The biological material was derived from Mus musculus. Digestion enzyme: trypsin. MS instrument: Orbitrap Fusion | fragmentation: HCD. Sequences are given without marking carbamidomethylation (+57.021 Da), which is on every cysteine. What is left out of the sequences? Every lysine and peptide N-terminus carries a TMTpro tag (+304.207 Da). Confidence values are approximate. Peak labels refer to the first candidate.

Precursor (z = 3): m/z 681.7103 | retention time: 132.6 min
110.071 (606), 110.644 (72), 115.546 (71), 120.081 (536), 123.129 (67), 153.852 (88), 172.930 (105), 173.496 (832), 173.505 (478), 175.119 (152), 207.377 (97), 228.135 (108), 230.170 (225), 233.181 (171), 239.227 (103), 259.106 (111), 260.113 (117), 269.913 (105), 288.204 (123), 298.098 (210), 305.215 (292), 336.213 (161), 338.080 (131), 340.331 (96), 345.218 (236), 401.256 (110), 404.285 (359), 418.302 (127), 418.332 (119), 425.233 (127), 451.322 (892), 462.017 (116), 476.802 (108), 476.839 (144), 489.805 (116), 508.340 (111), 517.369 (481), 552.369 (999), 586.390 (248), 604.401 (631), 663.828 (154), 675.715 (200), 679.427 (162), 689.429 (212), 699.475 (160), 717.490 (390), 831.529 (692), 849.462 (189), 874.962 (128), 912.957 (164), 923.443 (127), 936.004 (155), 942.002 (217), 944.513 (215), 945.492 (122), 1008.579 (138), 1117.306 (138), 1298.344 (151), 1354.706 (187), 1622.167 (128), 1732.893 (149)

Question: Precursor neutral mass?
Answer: Using (m/z − 1.00728) × 3, the mass is 2042.109 Da.

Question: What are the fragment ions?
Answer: 110.071 [imm H] | 120.081 [imm F] | 228.135 [int(LN)] | 298.098 [int(CH)] | 305.215 [whole tag] | 336.213 [y3-H2O(2+)] | 345.218 [y3(2+)] | 404.285 [b1] | 425.233 [y4(2+)] | 451.322 [y1] | 517.369 [b2] | 552.369 [y2] | 586.390 [b3-H2O] | 604.401 [b3] | 663.828 [y8(2+)] | 675.715 [precursor-H2O(3+)] | 689.429 [y3] | 699.475 [b4-H2O] | 717.490 [b4] | 831.529 [b5] | 849.462 [y4] | 1354.706 [b9]

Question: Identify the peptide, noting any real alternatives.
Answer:
#1 VLSLNFSECHTK - secure, 99%

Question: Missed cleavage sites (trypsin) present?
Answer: No.

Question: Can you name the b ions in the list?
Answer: b1, b2, b3, b4, b5 and b9.

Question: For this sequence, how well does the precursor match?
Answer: The deviation from the calculated m/z of 681.7111 is -1.2 ppm.